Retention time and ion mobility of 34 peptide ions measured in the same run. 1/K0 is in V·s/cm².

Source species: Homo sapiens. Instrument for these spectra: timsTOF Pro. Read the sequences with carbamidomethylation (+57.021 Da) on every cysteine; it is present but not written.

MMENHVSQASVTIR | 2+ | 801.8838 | 35.1 min | 1.066
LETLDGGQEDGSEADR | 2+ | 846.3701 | 32.8 min | 1.039
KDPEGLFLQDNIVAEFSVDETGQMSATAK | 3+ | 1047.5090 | 92.9 min | 1.089
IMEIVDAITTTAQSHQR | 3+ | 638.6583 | 65.6 min | 0.933
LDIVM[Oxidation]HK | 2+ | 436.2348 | 21.3 min | 0.793
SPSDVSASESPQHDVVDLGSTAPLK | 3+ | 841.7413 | 55.1 min | 1.005
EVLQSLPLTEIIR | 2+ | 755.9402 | 86.2 min | 1.062
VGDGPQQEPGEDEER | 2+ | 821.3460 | 23.2 min | 1.010
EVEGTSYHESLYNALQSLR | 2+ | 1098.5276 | 68.5 min | 1.234
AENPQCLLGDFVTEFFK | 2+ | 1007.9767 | 109.7 min | 1.194
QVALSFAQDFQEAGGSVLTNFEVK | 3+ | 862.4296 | 100.5 min | 1.117
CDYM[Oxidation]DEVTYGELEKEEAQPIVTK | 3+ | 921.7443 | 60.1 min | 1.020
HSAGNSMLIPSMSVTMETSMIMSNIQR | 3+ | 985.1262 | 93.1 min | 1.054
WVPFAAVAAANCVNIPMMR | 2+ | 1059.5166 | 96.1 min | 1.341
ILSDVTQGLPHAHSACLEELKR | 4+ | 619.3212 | 50.9 min | 0.900
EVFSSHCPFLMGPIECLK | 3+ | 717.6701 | 78.1 min | 0.907
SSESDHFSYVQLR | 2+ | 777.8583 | 42.9 min | 1.056
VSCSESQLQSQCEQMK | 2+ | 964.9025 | 31.7 min | 1.142
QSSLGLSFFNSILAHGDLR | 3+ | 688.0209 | 94.1 min | 0.952
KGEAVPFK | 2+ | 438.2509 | 20.1 min | 0.842
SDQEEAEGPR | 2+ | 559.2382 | 11.0 min | 0.847
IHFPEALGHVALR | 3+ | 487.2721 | 55.2 min | 0.834
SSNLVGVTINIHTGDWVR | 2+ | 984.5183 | 70.1 min | 1.255
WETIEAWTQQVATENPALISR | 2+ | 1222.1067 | 90.8 min | 1.295
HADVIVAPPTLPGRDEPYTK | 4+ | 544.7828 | 50.7 min | 0.891
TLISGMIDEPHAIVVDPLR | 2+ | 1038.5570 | 80.7 min | 1.276
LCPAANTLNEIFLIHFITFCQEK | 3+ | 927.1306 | 103.8 min | 1.120
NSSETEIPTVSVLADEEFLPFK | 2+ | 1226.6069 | 101.3 min | 1.310
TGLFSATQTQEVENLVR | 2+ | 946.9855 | 75.1 min | 1.152
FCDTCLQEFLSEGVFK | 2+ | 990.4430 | 94.4 min | 1.171
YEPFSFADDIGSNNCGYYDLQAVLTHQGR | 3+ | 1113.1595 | 92.5 min | 1.104
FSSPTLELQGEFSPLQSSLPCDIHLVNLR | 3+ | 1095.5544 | 97.6 min | 1.102
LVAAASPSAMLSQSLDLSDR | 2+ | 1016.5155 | 79.6 min | 1.225
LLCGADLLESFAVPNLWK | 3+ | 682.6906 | 106.6 min | 0.961